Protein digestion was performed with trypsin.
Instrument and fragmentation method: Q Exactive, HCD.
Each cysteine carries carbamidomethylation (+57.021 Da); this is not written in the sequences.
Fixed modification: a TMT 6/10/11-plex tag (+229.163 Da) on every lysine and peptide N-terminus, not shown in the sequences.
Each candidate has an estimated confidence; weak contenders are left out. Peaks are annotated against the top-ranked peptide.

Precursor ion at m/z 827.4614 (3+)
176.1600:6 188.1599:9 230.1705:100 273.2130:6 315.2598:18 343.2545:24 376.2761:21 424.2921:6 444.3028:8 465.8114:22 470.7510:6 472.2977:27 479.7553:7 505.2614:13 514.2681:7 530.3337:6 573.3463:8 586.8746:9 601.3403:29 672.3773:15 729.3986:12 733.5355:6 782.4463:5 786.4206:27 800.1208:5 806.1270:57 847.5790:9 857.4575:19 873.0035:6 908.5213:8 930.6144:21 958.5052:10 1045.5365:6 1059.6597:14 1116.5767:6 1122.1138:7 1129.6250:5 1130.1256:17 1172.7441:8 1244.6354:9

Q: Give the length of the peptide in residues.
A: 17 residues.

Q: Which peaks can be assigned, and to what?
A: 376.2761 -> y1+ | 733.5355 -> y2+ | 847.5790 -> y3+ | 424.2921 -> y3++ | 343.2545 -> b1+ | 472.2977 -> b2+ | 601.3403 -> b3+ | 672.3773 -> b4+ | 729.3986 -> b5+ | 786.4206 -> b6+ | 857.4575 -> b7+ | 958.5052 -> b8+ | 1045.5365 -> b9+ | 1116.5767 -> b10+ | 1244.6354 -> b11+ | 930.6144 -> y4-CH4SO+ | 1059.6597 -> y5-CH4SO+ | 1172.7441 -> y6-CH4SO+ | 315.2598 -> a1+ | 444.3028 -> a2+ | 573.3463 -> a3+ | 806.1270 -> precursor-CH4SO+++ | 230.1705 -> tag ion

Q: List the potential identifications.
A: LEEAGGATSAQIEM[Oxidation]NKK
Probability correct: 99%
Competing matches: nothing close

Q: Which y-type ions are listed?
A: y1, y2 and y3.

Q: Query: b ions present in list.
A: b1, b2, b3, b4, b5, b6, b7, b8, b9, b10 and b11.